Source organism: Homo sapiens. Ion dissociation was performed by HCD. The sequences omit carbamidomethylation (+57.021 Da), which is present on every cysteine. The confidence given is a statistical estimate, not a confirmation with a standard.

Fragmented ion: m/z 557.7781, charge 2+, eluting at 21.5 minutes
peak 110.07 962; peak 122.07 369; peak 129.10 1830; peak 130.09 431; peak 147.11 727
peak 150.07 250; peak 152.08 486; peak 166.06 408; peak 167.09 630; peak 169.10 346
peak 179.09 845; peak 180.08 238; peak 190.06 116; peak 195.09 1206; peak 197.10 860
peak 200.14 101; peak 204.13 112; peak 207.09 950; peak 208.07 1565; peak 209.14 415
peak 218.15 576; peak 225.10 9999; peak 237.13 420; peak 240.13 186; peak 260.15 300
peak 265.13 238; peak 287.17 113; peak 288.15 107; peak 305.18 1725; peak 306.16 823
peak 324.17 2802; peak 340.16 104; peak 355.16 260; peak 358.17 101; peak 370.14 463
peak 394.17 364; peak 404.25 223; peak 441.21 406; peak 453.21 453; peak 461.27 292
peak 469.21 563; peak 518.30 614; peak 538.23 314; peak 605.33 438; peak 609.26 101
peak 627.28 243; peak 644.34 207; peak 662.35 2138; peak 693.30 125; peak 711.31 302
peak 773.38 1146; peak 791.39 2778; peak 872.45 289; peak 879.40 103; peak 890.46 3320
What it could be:
- SHVEGSGGVSAK (confidence 99%)
Modifications: none | Neutral mass: 1113.542 Da | Stretches of unproven order: S1-H2
Identified fragments: y1 = 147.11, y2 = 218.15, y3 = 305.18, y4 = 404.25, y5 = 461.27, y6 = 518.30, y7 = 605.33, y8 = 662.35, y9 = 791.39, y10 = 890.46, b2 = 225.10, b3 = 324.17, b4 = 453.21, b8 = 711.31, y1-H2O = 129.10, y1-NH3 = 130.09, y2-H2O = 200.14, y3-H2O = 287.17, y8-H2O = 644.34, y9-H2O = 773.38, y10-H2O = 872.45, b2-H2O = 207.09, b3-H2O = 306.16, b8-H2O = 693.30, b10-H2O = 879.40, a2 = 197.10, internal HV-CO = 209.14, internal HV = 237.13, immonium H = 110.07